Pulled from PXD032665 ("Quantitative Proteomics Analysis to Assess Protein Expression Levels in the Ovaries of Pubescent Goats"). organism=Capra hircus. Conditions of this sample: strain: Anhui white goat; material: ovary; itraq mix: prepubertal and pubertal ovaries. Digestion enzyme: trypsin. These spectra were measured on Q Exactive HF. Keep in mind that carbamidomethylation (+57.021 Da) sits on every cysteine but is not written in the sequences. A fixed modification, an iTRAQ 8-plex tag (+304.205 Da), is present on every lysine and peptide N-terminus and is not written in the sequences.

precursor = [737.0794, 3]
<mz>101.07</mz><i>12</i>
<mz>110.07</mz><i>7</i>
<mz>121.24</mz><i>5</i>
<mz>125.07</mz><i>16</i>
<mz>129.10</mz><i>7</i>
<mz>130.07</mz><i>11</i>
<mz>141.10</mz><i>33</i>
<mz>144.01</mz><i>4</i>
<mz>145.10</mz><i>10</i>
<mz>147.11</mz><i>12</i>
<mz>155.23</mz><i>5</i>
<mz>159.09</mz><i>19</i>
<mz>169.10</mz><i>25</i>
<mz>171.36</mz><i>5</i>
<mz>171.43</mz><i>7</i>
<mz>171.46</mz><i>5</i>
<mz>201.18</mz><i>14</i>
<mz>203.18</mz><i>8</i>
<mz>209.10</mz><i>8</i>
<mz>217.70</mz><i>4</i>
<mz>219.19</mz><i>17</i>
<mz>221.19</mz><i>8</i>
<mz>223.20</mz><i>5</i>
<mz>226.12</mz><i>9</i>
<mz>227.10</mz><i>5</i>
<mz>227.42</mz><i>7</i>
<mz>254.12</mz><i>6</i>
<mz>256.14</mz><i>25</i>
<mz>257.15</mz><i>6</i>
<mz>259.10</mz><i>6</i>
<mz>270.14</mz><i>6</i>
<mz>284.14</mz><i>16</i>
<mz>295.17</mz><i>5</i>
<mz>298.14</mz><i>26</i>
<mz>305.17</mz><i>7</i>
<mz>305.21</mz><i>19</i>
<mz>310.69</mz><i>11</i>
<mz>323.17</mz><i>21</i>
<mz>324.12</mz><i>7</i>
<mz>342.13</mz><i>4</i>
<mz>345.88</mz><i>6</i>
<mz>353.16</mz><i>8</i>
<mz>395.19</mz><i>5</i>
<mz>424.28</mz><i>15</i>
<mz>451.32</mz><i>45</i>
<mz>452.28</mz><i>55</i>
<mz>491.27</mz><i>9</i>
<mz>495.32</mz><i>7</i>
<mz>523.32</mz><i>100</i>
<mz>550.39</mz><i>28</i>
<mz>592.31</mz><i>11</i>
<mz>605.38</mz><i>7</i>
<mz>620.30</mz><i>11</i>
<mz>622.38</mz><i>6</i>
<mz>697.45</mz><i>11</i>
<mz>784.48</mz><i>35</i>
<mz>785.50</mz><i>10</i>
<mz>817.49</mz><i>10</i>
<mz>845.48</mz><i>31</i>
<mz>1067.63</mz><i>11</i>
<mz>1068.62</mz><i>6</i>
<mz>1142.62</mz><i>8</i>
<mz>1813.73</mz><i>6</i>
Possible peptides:
- FAPPQPAEPWSFVK	99%
PTMs: only the fixed ones
Formula: C93[13C]14H157N23[15N]2O25
Calculated monoisotopic mass: 2208.2193 Da
Bond coverage: 8 of 13
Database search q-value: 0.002
Taxon: Capra hircus
Peak assignments: y1 = 451.32, y2 = 550.39, y3 = 697.45, y4 = 784.48, y6 = 1067.63, b1 = 452.28, b2 = 523.32, b5 = 845.48, b8 = 1142.62, a1 = 424.28, a2 = 495.32, a5 = 817.49, int(AP-CO) = 141.10, int(AP) = 169.10, int(PQ) = 226.12, int(EP) = 227.10, int(PW-CO) = 256.14, int(PW) = 284.14, int(PAE) = 298.14, int(PPQ) = 323.17, int(PAEP) = 395.19, int(PPQPAE) = 620.30, immonium Q = 101.07, immonium W = 159.09, intact tag = 305.21